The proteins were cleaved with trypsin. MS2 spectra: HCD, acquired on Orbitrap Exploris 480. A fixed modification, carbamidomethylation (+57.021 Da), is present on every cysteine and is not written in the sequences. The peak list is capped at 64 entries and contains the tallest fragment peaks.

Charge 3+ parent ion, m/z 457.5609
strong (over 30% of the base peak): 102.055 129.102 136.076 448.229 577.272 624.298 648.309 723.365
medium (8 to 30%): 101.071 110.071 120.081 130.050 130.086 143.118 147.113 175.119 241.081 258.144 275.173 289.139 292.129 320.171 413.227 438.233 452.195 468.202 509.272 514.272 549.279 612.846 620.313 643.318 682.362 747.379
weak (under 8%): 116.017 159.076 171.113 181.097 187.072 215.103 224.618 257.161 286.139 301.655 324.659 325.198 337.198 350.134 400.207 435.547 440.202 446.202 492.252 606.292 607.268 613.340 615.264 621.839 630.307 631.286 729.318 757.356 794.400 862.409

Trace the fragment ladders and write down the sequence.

The precursor sits at m/z 457.5609 with charge 3+, so the neutral mass is 1369.661 Da.

Reading from the C-terminal end, the y series starts at water plus a proton (19.018):
y1 147.113: +128.095 = K
y2 275.173: +128.060 = Q
y3 438.233: +163.060 = Y
y4 509.272: +71.039 = A
y5 624.298: +115.026 = D
y6 723.365: +99.067 = V
y7 794.400: +71.035 = A
Delta (MH+ - last y): 576.27 = residues not identified by this step

b ions in order from the N-terminus, measured from a proton (1.007):
b2 320.171: +319.164 = a gap, perhaps R + Y
b3 448.229: +128.058 = Q
b4 577.272: +129.043 = E
b5 648.309: +71.037 = A
b6 747.379: +99.070 = V
b7 862.409: +115.030 = D

Reading, N- to C-terminus: {319.164}QEAVDAYQK (unresolved stretches are given as masses).

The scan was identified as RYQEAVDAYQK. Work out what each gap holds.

319.164: RY, 319.164 by calculation
Peptide mass: 1369.663 Da (calculated).

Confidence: 99%
Annotation: Imm-Q 101.071, Imm-E 102.055, y1-18 129.102, y1-17 130.086, Imm-Y 136.076, internal AV-28 143.118, y1 147.113, internal DA-28 159.076, internal AV 171.113, internal DA 187.072, internal VD 215.103, b3(2+) 224.618, y2-18 257.161, y2-17 258.144, y2 275.173, internal AVD 286.139, b4(2+) 289.139, internal YQ 292.129, b2 320.171, b5(2+) 324.659, internal DAY 350.134, y3 438.233, b3 448.229, y4 509.272, a4 549.279, b4 577.272, y5-18 606.292, y5-17 607.268, a5 620.313, y5 624.298, b5-17 631.286, b5 648.309, y6 723.365, b6 747.379, y7 794.400, b7 862.409
Probable co-eluting peptide: HGICFNETTHR, 3+, precursor 457.88. Ions: y1 175.119, y3 413.227, b4 468.202, y4 514.272, y5 643.318, y6 757.356